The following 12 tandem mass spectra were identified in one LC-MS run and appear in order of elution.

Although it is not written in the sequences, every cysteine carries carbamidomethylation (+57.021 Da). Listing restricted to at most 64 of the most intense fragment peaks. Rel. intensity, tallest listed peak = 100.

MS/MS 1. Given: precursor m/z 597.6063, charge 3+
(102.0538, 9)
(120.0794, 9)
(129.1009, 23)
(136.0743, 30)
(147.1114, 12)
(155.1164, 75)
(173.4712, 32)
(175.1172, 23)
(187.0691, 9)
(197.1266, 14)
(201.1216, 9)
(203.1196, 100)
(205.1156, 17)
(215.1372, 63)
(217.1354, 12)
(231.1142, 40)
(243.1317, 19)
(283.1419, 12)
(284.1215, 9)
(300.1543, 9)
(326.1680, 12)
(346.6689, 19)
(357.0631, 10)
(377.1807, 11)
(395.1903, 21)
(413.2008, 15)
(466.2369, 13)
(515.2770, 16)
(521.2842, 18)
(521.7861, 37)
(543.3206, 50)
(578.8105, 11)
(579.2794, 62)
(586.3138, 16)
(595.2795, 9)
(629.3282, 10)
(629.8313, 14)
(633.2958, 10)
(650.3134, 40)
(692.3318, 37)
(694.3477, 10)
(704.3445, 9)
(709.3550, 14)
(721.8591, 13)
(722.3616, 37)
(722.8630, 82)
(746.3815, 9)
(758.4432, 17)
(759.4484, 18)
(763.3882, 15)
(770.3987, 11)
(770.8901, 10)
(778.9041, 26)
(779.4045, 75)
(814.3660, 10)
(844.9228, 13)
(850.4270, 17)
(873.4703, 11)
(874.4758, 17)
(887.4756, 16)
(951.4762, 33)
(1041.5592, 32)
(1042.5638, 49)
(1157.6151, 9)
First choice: YFDRVDESSPEYQR
Match confidence: 0.90
Molecular formula: C78H111N21O28
Assignments: 102.05 (imm. E), 120.08 (imm. F), 136.07 (imm. Y), 175.12 (y1), 283.14 (a2), 346.67 (y5++), 466.24 (y3), 595.28 (y4), 692.33 (y5), 814.37 (y13++)
Probable second peptide in the scan: EITSLAPSTM[Oxidation]K, charge 2, m/z 597.31; its peaks: 147.11 (y1), 243.13 (b2), 395.19 (y3), 579.28 (y5), 650.31 (y6), 850.43 (y8), 951.48 (y9)

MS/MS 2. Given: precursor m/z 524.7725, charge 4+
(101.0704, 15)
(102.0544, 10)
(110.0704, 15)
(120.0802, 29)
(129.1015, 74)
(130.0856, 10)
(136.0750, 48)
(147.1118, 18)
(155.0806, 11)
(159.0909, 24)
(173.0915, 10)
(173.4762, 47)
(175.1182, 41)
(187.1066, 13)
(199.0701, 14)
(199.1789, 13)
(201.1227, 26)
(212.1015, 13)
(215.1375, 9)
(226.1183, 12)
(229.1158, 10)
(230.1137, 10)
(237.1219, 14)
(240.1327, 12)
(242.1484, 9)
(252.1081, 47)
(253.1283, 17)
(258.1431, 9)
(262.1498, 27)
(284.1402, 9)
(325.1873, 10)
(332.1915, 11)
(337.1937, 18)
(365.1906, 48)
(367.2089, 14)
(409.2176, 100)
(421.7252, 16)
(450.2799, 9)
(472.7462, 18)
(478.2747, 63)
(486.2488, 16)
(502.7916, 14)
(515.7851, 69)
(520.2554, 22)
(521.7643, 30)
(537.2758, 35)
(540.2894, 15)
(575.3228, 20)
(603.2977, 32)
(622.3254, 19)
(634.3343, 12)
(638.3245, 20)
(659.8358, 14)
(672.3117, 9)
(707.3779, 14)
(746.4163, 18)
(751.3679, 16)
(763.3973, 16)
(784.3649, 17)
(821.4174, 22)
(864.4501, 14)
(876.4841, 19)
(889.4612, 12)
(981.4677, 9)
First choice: GGHILPWQKPETNTQFSR
Match confidence: 0.99
Molecular formula: C94H142N28O27
Assignments: 101.07 (imm. Q), 102.05 (imm. E), 110.07 (imm. H), 120.08 (imm. F), 159.09 (imm. W), 175.12 (y1), 252.11 (b3), 262.15 (y2), 365.19 (b4), 409.22 (y3), 450.28 (a5), 478.27 (b5), 537.28 (y4), 540.29 (internal PWQK), 575.32 (b6), 622.33 (b11++), 638.32 (y5), 889.46 (b8)

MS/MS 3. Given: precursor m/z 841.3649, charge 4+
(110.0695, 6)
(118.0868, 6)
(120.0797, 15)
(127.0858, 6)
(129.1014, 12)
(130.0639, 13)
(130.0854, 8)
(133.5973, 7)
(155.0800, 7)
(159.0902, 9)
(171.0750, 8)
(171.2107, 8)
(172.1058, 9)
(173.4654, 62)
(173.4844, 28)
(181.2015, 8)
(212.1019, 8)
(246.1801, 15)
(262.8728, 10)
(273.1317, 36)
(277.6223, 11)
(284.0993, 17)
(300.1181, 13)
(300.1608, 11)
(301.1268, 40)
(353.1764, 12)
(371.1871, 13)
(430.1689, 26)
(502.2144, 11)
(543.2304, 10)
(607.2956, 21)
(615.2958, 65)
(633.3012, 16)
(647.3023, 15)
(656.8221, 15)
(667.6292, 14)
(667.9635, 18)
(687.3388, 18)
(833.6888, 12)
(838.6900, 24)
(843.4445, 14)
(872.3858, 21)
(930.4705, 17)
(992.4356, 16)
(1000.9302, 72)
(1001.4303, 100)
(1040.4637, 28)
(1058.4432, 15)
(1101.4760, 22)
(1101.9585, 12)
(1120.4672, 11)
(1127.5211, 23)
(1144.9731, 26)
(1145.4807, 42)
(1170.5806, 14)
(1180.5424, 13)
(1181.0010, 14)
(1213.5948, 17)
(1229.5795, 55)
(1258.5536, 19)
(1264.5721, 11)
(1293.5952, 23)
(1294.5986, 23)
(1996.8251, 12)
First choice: NWETGFGGPGASSNPCSQTYHGPSAHSESEVK
Match confidence: 0.90
Molecular formula: C142H204N42O52S; Taxon: Labeo rohita
Assignments: 110.07 (imm. H), 120.08 (imm. F), 129.10 (y1-H2O), 130.09 (y1-NH3), 159.09 (imm. W), 212.10 (internal GGP), 246.18 (y2), 273.13 (a2), 284.10 (b2-NH3), 301.13 (b2), 430.17 (b3), 667.63 (y18+++), 667.96 (y18+++ iso1), 838.69 (y24+++), 872.39 (y16++), 992.44 (y18-NH3++), 1000.93 (y18++), 1001.43 (y18++ iso1), 1101.48 (y20++), 1127.52 (y11), 1144.97 (y21++), 1145.48 (y21++ iso1), 1264.57 (y12)

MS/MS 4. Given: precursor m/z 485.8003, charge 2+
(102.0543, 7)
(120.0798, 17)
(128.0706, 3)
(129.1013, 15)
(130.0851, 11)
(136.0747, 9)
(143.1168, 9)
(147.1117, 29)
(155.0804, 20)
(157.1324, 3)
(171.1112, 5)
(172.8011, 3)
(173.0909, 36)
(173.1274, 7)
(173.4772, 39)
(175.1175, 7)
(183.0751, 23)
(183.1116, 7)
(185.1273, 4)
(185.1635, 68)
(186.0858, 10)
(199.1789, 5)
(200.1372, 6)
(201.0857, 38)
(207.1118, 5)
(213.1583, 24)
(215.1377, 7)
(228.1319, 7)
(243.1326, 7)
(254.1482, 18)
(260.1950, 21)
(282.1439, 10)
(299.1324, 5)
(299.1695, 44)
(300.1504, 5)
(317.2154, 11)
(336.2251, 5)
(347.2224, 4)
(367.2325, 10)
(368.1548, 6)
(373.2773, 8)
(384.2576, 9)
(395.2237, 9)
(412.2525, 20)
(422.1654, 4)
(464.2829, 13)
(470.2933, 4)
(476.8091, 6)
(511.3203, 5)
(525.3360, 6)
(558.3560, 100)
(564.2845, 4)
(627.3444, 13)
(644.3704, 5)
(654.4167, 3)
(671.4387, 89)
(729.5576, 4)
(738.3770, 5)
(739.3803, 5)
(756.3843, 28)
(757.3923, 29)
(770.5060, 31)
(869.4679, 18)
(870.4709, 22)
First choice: EAVLANLLK
Match confidence: 0.99
Molecular formula: C44H79N11O13; Taxon: Labeo rohita
Assignments: 102.05 (a1), 129.10 (y1-H2O), 130.09 (y1-NH3), 143.12 (internal AV-CO), 147.11 (y1), 157.13 (internal LA-CO), 171.11 (internal AV), 173.09 (a2), 183.08 (b2-H2O), 185.13 (internal LA), 186.09 (internal AN), 200.14 (internal NL-CO), 201.09 (b2), 228.13 (internal NL), 260.20 (y2), 282.14 (b3-H2O), 299.17 (internal LAN), 300.15 (b3), 336.23 (y6++), 373.28 (y3), 395.22 (b4-H2O), 412.25 (internal LANL), 470.29 (y4-NH3), 558.36 (y5), 654.42 (y6-NH3), 671.44 (y6), 770.51 (y7)
Probable second peptide in the scan: VLEYFGLK, charge 2, m/z 484.78; its peaks: 213.16 (b2), 317.22 (y3), 464.28 (y4), 627.34 (y5), 756.38 (y6), 869.47 (y7)

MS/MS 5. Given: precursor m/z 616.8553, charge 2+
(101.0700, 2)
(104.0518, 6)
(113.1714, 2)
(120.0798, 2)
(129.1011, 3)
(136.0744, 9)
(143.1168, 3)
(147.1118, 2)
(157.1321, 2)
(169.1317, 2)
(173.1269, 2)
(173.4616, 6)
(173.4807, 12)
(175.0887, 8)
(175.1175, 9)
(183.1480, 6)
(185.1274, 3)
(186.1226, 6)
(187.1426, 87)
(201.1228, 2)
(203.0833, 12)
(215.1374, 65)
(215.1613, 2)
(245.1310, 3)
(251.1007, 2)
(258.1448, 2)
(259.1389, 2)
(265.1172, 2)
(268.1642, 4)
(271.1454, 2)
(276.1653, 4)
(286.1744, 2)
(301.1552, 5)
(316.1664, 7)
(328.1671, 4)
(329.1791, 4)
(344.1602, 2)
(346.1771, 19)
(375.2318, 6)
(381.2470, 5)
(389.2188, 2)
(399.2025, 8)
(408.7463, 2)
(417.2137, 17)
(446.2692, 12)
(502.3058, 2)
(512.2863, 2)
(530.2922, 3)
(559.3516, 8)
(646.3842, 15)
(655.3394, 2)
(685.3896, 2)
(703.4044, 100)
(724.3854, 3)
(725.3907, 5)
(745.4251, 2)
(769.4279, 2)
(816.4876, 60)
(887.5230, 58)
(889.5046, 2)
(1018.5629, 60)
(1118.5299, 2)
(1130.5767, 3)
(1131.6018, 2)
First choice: TLMALGSIAVTR
Match confidence: 0.99
Molecular formula: C53H97N15O16S
Assignments: 104.05 (imm. M), 157.13 (internal AL-CO), 173.13 (internal SI-CO), 175.09 (internal MA-CO), 175.12 (y1), 185.13 (internal AL), 187.14 (a2), 201.12 (internal SI), 203.08 (internal MA), 215.14 (b2), 245.13 (internal LM), 258.14 (internal LGS), 259.14 (y2-NH3), 276.17 (y2), 316.17 (internal LMA), 328.17 (b3-H2O), 329.18 (internal ALGS), 346.18 (b3), 375.23 (y3), 389.22 (a4), 399.20 (b4-H2O), 408.75 (y8++), 417.21 (b4), 446.27 (y4), 502.31 (a5), 512.29 (b5-H2O), 530.29 (b5), 559.35 (y5), 646.38 (y6), 685.39 (y7-H2O), 703.40 (y7), 769.43 (b8-H2O), 816.49 (y8), 887.52 (y9), 1018.56 (y10)

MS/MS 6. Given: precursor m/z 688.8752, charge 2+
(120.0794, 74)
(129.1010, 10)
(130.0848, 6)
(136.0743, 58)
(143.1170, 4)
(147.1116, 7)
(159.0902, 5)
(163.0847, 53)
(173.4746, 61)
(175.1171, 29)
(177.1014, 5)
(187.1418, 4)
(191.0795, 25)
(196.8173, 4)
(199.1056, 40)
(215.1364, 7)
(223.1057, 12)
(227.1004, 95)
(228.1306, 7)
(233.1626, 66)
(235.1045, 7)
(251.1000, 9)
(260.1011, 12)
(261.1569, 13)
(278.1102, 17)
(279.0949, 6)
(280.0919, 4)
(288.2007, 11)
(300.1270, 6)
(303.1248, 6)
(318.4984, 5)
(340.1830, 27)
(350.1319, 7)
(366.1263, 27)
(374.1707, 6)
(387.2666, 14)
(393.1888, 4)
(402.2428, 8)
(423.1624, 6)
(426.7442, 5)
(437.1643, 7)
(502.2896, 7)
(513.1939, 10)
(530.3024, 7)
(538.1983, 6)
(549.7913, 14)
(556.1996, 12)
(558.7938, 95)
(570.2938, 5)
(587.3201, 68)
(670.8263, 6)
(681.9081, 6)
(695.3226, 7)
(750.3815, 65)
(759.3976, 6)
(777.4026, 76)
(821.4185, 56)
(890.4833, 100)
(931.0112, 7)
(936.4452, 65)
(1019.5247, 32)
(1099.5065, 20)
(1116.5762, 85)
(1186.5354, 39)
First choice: FIPELSTSDVLR
Match confidence: 0.99
Molecular formula: C62H101N15O20; Taxon: Labeo rohita
Assignments: 120.08 (imm. F), 175.12 (y1), 233.16 (a2), 261.16 (b2), 288.20 (y2), 340.18 (internal IPE), 387.27 (y3), 502.29 (y4), 549.79 (y10-H2O++), 558.79 (y10++), 759.40 (y7-H2O), 777.40 (y7), 890.48 (y8), 1019.52 (y9), 1116.58 (y10)

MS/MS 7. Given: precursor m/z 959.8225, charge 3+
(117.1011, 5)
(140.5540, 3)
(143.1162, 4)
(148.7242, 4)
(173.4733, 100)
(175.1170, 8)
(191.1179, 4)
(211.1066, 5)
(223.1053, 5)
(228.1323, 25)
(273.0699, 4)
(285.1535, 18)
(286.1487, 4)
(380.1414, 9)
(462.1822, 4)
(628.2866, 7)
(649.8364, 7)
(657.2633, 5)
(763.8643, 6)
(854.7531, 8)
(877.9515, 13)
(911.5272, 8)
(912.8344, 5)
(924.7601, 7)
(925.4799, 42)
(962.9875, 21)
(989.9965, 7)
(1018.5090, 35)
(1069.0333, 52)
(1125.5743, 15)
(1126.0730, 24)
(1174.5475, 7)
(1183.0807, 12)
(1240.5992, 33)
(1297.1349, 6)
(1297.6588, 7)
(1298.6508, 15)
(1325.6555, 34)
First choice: VQGIDDITGEPLIQQEDDRPEALVAR
Match confidence: 0.90
Molecular formula: C122H201N35O45
Assignments: 175.12 (y1), 211.11 (b2-NH3), 228.13 (b2), 285.15 (b3), 628.29 (b6), 763.86 (y13++), 911.53 (y8), 925.48 (y16++), 990.00 (y17++), 1018.51 (y18++), 1069.03 (y19++), 1125.57 (y20++), 1126.07 (y20++ iso1), 1183.08 (y21++), 1240.60 (y22++), 1297.13 (y23++), 1325.66 (y24++)

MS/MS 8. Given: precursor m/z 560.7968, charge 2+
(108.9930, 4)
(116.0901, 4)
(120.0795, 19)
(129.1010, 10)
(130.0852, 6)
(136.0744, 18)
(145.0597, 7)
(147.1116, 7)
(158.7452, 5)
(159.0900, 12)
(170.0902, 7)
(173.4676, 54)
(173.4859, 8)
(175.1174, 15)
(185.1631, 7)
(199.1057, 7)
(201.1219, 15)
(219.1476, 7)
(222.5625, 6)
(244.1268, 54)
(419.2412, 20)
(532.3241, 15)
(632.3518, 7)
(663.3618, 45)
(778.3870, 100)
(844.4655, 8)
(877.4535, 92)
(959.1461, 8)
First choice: SGVVDMLIMR
Match confidence: 0.99
Molecular formula: C47H85N13O14S2
Assignments: 145.06 (b2), 175.12 (y1), 244.13 (b3), 419.24 (y3), 532.32 (y4), 663.36 (y5), 778.39 (y6), 877.45 (y7)

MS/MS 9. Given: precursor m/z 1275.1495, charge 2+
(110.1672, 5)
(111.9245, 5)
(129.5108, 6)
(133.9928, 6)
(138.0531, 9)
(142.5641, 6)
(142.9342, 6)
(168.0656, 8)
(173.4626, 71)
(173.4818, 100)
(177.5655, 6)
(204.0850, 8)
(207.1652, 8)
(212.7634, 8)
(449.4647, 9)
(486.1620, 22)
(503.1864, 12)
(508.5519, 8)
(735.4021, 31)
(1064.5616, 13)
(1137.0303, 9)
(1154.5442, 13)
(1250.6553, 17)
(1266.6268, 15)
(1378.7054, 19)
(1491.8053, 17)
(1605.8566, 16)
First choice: QMDQLNTLNIQSVETVSSLGIMK
Match confidence: 0.90
Molecular formula: C107H185N29O38S2; Taxon: Labeo rohita
Assignments: 486.16 (b4-NH3), 503.19 (b4), 735.40 (y7), 1064.56 (y10), 1154.54 (b10-NH3), 1250.66 (y12), 1266.63 (prec-NH3++), 1378.71 (y13), 1491.81 (y14), 1605.86 (y15)

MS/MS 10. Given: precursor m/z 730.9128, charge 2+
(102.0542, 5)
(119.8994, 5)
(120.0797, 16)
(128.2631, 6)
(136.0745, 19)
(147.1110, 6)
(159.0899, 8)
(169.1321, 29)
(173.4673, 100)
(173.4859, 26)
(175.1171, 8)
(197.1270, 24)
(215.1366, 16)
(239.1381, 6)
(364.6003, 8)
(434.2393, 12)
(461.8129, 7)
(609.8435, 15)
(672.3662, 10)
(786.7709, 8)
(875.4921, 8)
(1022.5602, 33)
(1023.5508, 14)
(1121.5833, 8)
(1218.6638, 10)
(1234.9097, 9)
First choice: ELPVFSQLIWTK
Match confidence: 0.90
Molecular formula: C71H109N15O18; Taxon: Labeo rohita
Assignments: 102.05 (a1), 120.08 (imm. F), 147.11 (y1), 159.09 (imm. W), 215.14 (a2), 434.24 (y3), 609.84 (y10++), 672.37 (internal PVFSQL), 875.49 (y7), 1022.56 (y8), 1218.66 (y10)

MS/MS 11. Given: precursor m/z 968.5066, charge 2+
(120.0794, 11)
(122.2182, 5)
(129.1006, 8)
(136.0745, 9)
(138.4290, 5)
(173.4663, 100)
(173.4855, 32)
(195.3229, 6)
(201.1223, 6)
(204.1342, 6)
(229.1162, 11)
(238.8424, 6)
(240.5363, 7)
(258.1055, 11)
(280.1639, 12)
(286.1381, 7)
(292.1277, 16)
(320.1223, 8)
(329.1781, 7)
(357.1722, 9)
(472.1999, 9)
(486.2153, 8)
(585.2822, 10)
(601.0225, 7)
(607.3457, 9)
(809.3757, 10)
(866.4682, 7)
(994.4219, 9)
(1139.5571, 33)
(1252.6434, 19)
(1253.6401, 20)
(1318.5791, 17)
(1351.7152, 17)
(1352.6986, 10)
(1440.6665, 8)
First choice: LDAGEVVIGDGGFVFALEK
Match confidence: 0.90
Molecular formula: C89H138N20O28
Assignments: 120.08 (imm. F), 129.10 (y1-H2O), 201.12 (a2), 229.12 (b2), 258.11 (internal AGE), 286.14 (internal GEV), 329.18 (a4), 357.17 (b4), 486.22 (b5), 585.28 (b6), 607.35 (y5), 1139.56 (y11), 1252.64 (y12), 1253.64 (y12 iso1), 1351.72 (y13)

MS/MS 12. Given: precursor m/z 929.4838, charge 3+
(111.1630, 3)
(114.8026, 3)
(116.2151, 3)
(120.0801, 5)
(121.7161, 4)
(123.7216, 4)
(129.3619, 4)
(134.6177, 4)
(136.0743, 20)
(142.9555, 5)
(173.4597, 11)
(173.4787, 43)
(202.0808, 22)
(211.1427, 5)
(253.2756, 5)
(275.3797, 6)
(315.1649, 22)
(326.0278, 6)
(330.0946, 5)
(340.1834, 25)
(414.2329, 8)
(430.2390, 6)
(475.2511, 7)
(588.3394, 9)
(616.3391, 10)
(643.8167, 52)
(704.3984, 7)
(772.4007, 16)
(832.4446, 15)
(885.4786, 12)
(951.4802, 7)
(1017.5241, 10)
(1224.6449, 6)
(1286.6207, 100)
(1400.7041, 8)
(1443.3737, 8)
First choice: SNLVGMGIIPLEYLPGDNAESLGLTGR
Match confidence: 0.90
Molecular formula: C122H200N32O40S
Assignments: 136.07 (imm. Y), 202.08 (b2), 211.14 (internal IP), 315.16 (b3), 340.18 (internal PLE), 414.23 (b4), 643.82 (y13++), 772.40 (b8), 832.44 (y8), 885.48 (b9), 951.48 (y18++), 1017.52 (y10), 1224.64 (b12), 1286.62 (y13)

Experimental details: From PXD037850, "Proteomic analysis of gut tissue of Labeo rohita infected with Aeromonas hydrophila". The biological material was derived from Labeo rohita. Recorded for this sample: material: intestine tissue; treatment: vehicle (PBS injection); time: 48 hours post infection. Protease used: trypsin. Instrument: Orbitrap Fusion (fragmentation by HCD).